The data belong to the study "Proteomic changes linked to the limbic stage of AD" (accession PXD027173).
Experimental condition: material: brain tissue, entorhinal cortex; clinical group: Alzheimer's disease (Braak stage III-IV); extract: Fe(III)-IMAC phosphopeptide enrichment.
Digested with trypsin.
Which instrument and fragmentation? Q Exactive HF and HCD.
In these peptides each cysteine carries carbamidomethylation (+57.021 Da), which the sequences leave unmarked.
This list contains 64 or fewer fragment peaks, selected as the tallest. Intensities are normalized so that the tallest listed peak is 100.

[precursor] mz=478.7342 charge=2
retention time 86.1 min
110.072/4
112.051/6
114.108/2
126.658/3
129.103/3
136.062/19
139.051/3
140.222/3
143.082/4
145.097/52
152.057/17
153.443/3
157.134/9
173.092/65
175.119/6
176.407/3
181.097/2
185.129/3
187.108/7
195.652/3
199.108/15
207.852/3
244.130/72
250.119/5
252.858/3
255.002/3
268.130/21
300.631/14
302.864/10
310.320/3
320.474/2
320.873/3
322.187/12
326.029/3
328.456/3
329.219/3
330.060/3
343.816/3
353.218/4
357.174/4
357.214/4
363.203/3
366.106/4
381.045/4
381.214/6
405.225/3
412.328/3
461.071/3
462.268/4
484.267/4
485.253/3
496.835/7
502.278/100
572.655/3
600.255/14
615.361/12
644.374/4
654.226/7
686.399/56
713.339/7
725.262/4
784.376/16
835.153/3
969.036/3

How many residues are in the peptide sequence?
Number of residues: 8.

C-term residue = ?
The residue is arginine (R).

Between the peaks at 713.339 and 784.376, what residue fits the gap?
Here the gap is 71.037, a match for alanine (A) with its residue mass of 71.037.

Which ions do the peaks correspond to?
175.119 y1; 322.187 y2; 600.255 y4; 300.631 y4²⁺; 713.339 y5; 357.174 y5²⁺; 784.376 y6; 173.092 b2; 244.130 b3; 357.214 b4; 405.225 y3-H3PO4; 502.278 y4-H3PO4; 615.361 y5-H3PO4; 686.399 y6-H3PO4; 145.097 a2; 329.219 a4; 143.082 int. AA; 157.134 int. AL-CO; 185.129 int. AL; 353.218 int. AALP

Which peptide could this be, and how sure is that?
TAALPT[+79.9663]FR [99%]

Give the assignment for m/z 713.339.
m/z 713.339 is assigned as y5, that is, the last 5 residues (LPTFR), charge 1+.

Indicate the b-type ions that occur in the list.
b2, b3 and b4.

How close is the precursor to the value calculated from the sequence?
Error in ppm: +1.1 (calculated m/z 478.7337).